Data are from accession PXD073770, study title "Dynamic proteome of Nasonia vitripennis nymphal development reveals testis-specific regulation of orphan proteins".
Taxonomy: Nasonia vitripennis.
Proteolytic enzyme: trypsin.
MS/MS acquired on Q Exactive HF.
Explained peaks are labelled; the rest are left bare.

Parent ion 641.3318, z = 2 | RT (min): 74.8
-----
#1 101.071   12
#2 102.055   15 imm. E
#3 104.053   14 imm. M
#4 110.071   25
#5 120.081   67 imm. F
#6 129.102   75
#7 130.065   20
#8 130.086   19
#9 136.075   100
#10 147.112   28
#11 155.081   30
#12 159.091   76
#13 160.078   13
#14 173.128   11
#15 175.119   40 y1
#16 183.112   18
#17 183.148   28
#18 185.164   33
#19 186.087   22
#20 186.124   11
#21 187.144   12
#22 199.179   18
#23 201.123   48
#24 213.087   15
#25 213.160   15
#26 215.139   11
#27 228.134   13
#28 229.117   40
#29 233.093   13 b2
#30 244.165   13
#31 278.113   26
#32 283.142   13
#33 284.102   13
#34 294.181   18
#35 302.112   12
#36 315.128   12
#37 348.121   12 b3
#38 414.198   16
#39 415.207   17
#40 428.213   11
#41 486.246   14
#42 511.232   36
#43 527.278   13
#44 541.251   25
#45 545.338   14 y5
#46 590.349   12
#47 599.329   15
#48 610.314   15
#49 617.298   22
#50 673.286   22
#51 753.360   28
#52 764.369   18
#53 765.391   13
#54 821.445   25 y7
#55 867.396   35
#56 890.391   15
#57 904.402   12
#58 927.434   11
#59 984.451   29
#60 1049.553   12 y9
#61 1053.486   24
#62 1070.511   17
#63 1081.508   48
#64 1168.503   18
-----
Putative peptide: MTDIFEGSIIR
How sure: strong
Runners-up: n/a
Calculated monoisotopic mass: 1280.6435 Da | Mass error: +4.3 ppm | Intensity explained: 14% | Bonds covered: 5 of 10 | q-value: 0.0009 | Measured neutral mass: 1280.649 Da